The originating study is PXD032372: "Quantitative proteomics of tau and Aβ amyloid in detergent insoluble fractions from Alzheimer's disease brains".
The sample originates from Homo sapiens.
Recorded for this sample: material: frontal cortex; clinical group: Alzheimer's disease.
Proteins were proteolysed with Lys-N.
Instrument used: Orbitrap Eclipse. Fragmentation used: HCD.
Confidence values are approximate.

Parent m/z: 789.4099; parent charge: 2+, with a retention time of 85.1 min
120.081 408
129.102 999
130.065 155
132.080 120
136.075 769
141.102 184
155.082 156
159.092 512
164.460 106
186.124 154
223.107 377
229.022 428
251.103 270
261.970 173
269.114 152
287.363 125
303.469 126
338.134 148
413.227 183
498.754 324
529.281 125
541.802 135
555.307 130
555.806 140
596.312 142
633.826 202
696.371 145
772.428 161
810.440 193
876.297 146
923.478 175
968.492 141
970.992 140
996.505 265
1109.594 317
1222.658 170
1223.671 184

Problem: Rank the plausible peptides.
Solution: KHFPSVNWLISYS (prob. 99%)

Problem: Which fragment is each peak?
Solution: 120.081 [imm(F)]; 136.075 [imm(Y)]; 159.092 [imm(W)]; 251.103 [y2-H2O+]; 269.114 [y2+]; 338.134 [y3-H2O+]; 413.227 [b3+]; 498.754 [b8++]; 555.307 [b9++]; 555.806 [b9++ isotope]; 696.371 [b6+]; 810.440 [b7+]; 996.505 [b8+]; 1109.594 [b9+]; 1222.658 [b10+]; 1223.671 [b10+ isotope]

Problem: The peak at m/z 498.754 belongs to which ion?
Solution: m/z 498.754 = b8++; the first 8 residues (KHFPSVNW), charge 2+.

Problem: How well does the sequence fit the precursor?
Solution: The mass error is +0.9 ppm, as the calculated m/z is 789.4092.